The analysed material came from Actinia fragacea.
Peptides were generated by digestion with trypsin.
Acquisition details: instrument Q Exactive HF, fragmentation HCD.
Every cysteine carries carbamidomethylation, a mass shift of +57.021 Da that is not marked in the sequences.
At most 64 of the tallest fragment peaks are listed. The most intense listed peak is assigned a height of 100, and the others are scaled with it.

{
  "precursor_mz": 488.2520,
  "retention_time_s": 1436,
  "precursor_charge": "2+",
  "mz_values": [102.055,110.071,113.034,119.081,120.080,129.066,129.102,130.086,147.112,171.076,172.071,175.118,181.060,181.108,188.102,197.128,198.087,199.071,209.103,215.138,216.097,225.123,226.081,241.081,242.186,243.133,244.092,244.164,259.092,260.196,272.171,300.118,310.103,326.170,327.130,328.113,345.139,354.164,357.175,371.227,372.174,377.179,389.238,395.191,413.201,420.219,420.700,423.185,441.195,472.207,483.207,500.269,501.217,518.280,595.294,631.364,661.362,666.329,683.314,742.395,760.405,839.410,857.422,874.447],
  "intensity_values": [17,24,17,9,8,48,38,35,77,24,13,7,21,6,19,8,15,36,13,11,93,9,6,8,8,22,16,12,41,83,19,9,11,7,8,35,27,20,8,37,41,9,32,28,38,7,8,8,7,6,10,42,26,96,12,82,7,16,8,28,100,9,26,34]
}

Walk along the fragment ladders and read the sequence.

Precursor neutral mass is 974.489 Da (m/z 488.2520, charge state 2+).

y ions in order from the C-terminus, measured from water plus a proton (19.018):
y1 147.112: +128.094 = K
y2 260.196: +113.084 = L/I
y3 389.238: +129.042 = E
y4 518.280: +129.042 = E
y5 631.364: +113.084 = L/I
y6 760.405: +129.041 = E
y7 874.447: +114.042 = N
Delta mass, final y ion to intact peptide (MH+): 101.05 = T

b-ion series, N-terminus onward, starting at 1.007 (a proton):
b2 216.097: +215.090 = a gap (could be N + T, or Q + S, in either order)
b3 345.139: +129.042 = E

Peptide matched to the spectrum: TNELEEIK, computed mass 974.492 Da. Caveat: nothing in these steps tells L from I.

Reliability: 99%
Explained peaks:
ion	m/z
y1	147.112
y2	260.196
y3	389.238
y4	518.280
y5	631.364
y6	760.405
y7	874.447
b2	216.097
b3	345.139
y1-H2O	129.102
y1-NH3	130.086
y2-H2O	242.186
y3-H2O	371.227
y4-H2O	500.269
y6-H2O	742.395
y7-NH3	857.422
b2-H2O	198.087
b2-NH3	199.071
b3-H2O	327.130
b3-NH3	328.113
b4-NH3	441.195
a2	188.102
internal EL-CO	215.138
internal EL-H2O	225.123
internal NE-H2O	226.081
internal EE-H2O	241.081
internal EL	243.133
internal NE	244.092
internal EE	259.092
internal ELE-H2O	354.164
internal NEL	357.175
internal ELE	372.174
internal ELEE	501.217
imm. E	102.055